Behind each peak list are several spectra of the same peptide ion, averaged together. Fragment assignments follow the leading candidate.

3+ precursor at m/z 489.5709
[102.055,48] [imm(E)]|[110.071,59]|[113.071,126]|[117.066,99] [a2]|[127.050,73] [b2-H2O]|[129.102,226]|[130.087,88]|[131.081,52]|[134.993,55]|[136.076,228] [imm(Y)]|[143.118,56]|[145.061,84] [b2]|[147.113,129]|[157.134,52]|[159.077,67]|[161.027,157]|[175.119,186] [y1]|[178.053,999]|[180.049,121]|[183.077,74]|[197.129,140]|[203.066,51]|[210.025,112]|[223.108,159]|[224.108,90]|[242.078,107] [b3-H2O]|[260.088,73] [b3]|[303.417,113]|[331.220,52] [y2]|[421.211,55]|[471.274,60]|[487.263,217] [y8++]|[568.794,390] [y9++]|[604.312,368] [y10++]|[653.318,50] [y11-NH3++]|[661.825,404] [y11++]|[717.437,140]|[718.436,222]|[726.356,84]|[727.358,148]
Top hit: GSDAYNQALSERR (0.99)
Formula: C59H95N21O23; Monoisotopic mass: 1465.6910 Da; Stretches of unproven order: G1-S2, N6-E11

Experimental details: Origin (species): Escherichia coli. The method of fragmentation was HCD.